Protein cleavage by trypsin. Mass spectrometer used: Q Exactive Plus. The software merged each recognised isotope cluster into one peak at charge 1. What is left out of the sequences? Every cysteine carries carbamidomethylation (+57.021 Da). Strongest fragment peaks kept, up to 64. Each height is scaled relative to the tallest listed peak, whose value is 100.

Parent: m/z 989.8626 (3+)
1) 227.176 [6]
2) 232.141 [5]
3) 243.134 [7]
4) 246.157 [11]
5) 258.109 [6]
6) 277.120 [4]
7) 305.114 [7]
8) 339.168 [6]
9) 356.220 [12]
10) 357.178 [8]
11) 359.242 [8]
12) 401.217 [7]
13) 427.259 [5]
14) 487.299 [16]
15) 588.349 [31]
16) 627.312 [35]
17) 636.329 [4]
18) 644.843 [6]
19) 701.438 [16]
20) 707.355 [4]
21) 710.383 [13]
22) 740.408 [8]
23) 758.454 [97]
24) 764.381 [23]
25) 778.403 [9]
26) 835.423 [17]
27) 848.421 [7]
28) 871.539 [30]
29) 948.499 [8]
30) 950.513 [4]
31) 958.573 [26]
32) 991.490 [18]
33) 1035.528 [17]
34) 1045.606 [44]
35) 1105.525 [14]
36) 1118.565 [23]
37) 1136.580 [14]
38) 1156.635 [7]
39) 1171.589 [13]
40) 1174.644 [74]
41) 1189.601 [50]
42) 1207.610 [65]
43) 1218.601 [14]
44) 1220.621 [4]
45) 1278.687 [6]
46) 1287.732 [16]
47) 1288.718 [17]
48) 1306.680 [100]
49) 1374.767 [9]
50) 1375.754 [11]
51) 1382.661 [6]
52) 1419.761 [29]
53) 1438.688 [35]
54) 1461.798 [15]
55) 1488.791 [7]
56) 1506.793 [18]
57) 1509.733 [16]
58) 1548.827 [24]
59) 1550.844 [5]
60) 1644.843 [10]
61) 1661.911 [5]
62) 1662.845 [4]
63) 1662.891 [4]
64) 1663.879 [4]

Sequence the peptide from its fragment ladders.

The precursor has m/z 989.8626 and charge 3+, which gives a neutral mass of 2966.566 Da.

y ions read from the C-terminal end; the starting point is water plus a proton (19.018):
y2 246.157: +227.139 = a mass that would fit A + R, or L/I + N, or Q + V
y3 359.242: +113.085 = L/I
y4 487.299: +128.057 = Q
y5 588.349: +101.050 = T
y6 701.438: +113.089 = L/I
y7 758.454: +57.016 = G
y8 871.539: +113.085 = L/I
y9 958.573: +87.034 = S
y10 1045.606: +87.033 = S
y11 1174.644: +129.038 = E
y12 1287.732: +113.088 = L/I
y13 1374.767: +87.035 = S
y14 1461.798: +87.031 = S
y15 1548.827: +87.029 = S
y16 1661.911: +113.084 = L/I
Last y -> MH+ (whole peptide): 1305.66 = an unresolved gap

We read the b series from the N-terminus, starting from a proton (1.007):
b2 258.109: +257.102 = a mass that would fit A + W, or C(+57.02) + P, or E + Q
b3 357.178: +99.069 = V
b ion 707.355: +350.177 = an unresolved gap
b ion 1035.528: +328.173 = an unresolved gap
b ion 1136.580: +101.052 = T
b ion 1207.610: +71.030 = A
b ion 1306.680: +99.070 = V
b ion 1419.761: +113.081 = L/I
b ion 1506.793: +87.032 = S

Partial sequence: <257.102>V<350.177><328.173>TAVLSSSLESSLGLTQL<227.139>. Each L may be isoleucine.

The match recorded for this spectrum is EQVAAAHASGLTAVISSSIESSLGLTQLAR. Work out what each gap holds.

257.102: EQ, 257.101 by calculation
350.177: AAAH, 350.170 by calculation
328.173: ASGL, 328.175 by calculation
227.139: AR, 227.138 by calculation
Its calculated mass is 2966.567 Da, and the precursor gives 2966.566.

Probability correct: 99%
Identified fragments:
- b14, 1306.680
- y7, 758.454
- y11, 1174.644
- b13, 1207.610
- b13-18, 1189.601
- y10, 1045.606
- y5, 588.349
- y8, 871.539
- b15, 1419.761
- y9, 958.573
- y15, 1548.827
- b12-18, 1118.565
- b16, 1506.793
- b11, 1035.528
- y6, 701.438
- y4, 487.299
- y12, 1287.732
- y14, 1461.798
- b12, 1136.580
- b15^2, 710.383
- y2, 246.157
- y13, 1374.767
- y3, 359.242
- b3, 357.178
- b16-18, 1488.791
- y11-18, 1156.635
- int IE, 243.134
- b14-18^2, 644.843
- b3-18, 339.168
- b2, 258.109
- a14, 1278.687
- y16, 1661.911
- b7, 707.355
- b18-18, 1662.845